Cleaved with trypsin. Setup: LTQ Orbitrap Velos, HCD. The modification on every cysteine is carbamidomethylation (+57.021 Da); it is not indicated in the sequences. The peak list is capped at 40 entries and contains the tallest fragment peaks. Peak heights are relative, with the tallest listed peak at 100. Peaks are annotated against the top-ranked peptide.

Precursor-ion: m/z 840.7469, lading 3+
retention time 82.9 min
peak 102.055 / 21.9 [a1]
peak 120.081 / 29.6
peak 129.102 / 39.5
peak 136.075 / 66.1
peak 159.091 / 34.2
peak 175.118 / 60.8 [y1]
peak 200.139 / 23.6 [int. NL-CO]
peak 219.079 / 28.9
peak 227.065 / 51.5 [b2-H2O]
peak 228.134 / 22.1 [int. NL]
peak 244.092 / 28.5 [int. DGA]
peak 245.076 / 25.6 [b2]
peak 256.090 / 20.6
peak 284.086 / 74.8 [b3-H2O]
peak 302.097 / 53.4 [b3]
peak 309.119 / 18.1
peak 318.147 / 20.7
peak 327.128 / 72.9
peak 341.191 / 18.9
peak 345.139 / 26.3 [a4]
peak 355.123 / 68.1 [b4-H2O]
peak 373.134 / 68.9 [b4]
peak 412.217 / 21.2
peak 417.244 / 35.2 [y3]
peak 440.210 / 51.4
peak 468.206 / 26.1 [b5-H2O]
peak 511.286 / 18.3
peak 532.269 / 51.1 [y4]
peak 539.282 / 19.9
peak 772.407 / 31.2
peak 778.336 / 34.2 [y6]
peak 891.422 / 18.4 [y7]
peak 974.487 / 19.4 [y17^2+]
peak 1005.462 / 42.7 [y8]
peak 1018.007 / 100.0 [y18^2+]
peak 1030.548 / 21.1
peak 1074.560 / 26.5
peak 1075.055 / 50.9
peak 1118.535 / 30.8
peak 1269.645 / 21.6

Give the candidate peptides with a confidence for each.
  EDGAISTIVLRGSTDNLMDDIER - 99%

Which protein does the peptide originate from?
T-complex protein 1 subunit theta (CCT8, P50990), residues 368 to 390.

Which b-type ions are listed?
b2, b3 and b4.